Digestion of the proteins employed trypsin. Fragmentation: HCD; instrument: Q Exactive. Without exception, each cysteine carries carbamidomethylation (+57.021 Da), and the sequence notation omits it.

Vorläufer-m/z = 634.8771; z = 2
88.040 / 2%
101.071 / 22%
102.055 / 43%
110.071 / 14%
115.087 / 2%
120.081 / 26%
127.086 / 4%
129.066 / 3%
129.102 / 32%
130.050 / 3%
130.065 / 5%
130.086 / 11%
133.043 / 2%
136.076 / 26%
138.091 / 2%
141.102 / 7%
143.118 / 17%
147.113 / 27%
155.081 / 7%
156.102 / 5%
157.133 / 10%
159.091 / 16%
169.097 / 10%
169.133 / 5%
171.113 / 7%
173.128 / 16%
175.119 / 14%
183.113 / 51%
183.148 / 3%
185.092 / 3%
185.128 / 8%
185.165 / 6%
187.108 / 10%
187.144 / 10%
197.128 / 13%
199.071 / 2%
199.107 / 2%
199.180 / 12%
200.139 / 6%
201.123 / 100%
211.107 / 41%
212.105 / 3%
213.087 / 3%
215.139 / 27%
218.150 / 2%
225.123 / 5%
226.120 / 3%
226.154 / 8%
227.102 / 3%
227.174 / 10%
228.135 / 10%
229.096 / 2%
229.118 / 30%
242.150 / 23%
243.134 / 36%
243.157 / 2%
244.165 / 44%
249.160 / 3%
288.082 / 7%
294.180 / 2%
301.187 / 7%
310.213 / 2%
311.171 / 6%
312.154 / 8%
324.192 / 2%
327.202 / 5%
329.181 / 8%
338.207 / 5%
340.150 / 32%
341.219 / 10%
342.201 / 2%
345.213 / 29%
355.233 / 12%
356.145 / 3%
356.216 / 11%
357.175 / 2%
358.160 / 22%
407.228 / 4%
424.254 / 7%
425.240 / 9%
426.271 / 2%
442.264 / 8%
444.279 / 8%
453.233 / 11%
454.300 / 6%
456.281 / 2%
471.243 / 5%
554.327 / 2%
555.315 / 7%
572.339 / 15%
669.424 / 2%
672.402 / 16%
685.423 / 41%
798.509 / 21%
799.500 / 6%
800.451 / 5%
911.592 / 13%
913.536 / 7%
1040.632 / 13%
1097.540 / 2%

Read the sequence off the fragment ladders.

Precursor record: m/z 634.8771 | charge 2+ | neutral mass 1267.740 Da.

We read the y series from the C-terminus, starting from water plus a proton (19.018):
y1 147.113: +128.095 = K
y2 244.165: +97.052 = P
y3 345.213: +101.048 = T
y4 444.279: +99.066 = V
y5 572.339: +128.060 = Q
y6 685.423: +113.084 = L/I
y7 798.509: +113.086 = L/I
y8 911.592: +113.083 = L/I
y9 1040.632: +129.040 = E
From: last y ion; to: whole peptide (MH+); difference: 228.11 = a gap, perhaps D + L/I, or E + V

Beginning at a proton (1.007), read the b ions from the N-terminus:
b2 229.118: +228.111 = a gap, perhaps D + L/I, or E + V, or M + P
b3 358.160: +129.042 = E
b4 471.243: +113.083 = L/I

Putting the steps together: (228.111 Da)ELLLQVTPK. This is not a full sequence. L stands for leucine or isoleucine, which have the same mass.

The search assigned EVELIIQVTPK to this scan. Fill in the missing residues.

Gap 228.111 -> EV (228.111)
The whole peptide comes to 1267.739 Da, against 1267.740 measured.

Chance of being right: 99%
Interpreted peaks: {"imm. Q": 101.07, "a1": 102.06, "y1-H2O": 129.10, "y1-NH3": 130.09, "y1": 147.11, "int(TP-CO)": 171.11, "int(TP)": 199.11, "int(LI-CO)": 199.18, "int(QV-CO)": 200.14, "a2": 201.12, "b2-H2O": 211.11, "int(EL-CO)": 215.14, "int(EL-H2O)": 225.12, "y2-H2O": 226.15, "int(LI)": 227.17, "int(QV)": 228.14, "b2": 229.12, "int(IQ)": 242.15, "int(EL)": 243.13, "y2": 244.17, "int(QVT-H2O)": 311.17, "int(VEL-H2O)": 324.19, "y3-H2O": 327.20, "int(QVT)": 329.18, "int(ELI-H2O)": 338.21, "b3-H2O": 340.15, "int(IQV)": 341.22, "int(VEL)": 342.20, "y3": 345.21, "int(IIQ)": 355.23, "int(ELI)": 356.22, "b3": 358.16, "y4-H2O": 426.27, "int(IQVT)": 442.26, "y4": 444.28, "b4-H2O": 453.23, "int(IIQV)": 454.30, "b4": 471.24, "y5-H2O": 554.33, "y5-NH3": 555.32, "y5": 572.34, "y6": 685.42, "y7": 798.51, "y8": 911.59, "y9": 1040.63}